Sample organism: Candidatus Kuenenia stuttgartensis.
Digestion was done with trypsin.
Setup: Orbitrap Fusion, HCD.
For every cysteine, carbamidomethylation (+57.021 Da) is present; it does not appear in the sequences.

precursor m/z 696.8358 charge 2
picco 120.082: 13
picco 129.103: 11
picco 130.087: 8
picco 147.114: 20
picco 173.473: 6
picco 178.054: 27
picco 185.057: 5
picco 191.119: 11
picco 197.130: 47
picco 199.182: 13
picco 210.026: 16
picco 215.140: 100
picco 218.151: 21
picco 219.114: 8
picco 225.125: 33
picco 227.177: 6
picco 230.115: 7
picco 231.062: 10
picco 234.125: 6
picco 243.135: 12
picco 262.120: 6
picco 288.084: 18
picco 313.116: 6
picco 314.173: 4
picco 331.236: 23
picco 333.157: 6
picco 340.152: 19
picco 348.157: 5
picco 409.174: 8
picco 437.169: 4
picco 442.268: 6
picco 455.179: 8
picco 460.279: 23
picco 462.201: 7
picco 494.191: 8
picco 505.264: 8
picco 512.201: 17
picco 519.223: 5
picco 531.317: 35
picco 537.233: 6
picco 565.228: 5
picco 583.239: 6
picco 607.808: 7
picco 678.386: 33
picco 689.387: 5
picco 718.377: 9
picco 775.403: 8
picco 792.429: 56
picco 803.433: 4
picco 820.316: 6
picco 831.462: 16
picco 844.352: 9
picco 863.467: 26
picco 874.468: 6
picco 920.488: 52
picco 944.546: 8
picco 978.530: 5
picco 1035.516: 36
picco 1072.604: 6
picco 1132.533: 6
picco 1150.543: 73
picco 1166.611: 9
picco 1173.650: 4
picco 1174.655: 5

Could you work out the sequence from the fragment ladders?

With m/z 696.8358 and charge 2+, the precursor has a neutral mass of 1391.657 Da.

For the y series, read from the C-terminus and start from water plus a proton (19.018):
y1 147.114: +128.096 = K
y2 218.151: +71.037 = A
y3 331.236: +113.085 = L/I
y4 460.279: +129.043 = E
y5 531.317: +71.038 = A
y6 678.386: +147.069 = F
y7 792.429: +114.043 = N
y8 863.467: +71.038 = A
y9 920.488: +57.021 = G
y10 1035.516: +115.028 = maybe D
y11 1150.543: +115.027 = D
Difference between MH+ and the last y ion: 242.12 = maybe E + L/I, or K + N, or N + Q; order not shown

Reading, N- to C-terminus: [242.12]D[115.028]GANFAELAK (unresolved stretches are given as masses). Read L as L or I.

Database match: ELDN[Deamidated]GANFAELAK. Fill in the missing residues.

The gap of 242.12 is EL, calculated 242.127.
The gap of 115.028 is N[Deamidated], calculated 115.027.
Peptide mass: 1391.657 Da (calculated).

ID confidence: 0.99
Interpreted peaks:
- 120.082: immonium F
- 129.103: y1-H2O
- 130.087: y1-NH3
- 147.114: y1
- 191.119: internal FA-CO
- 215.140: a2
- 218.151: y2
- 219.114: internal FA
- 225.125: b2-H2O
- 231.062: internal DN[Deamidated]
- 234.125: internal NF-CO
- 243.135: b2
- 262.120: internal NF
- 288.084: internal DN[Deamidated]G
- 314.173: internal AEL
- 331.236: y3
- 333.157: internal ANF
- 340.152: b3-H2O
- 348.157: internal FAE
- 442.268: y4-H2O
- 455.179: b4-H2O
- 460.279: y4
- 462.201: internal NFAE
- 512.201: b5-H2O
- 531.317: y5
- 583.239: b6-H2O
- 678.386: y6
- 775.403: y7-NH3
- 792.429: y7
- 844.352: b8-H2O
- 863.467: y8
- 920.488: y9
- 1035.516: y10
- 1132.533: y11-H2O
- 1150.543: y11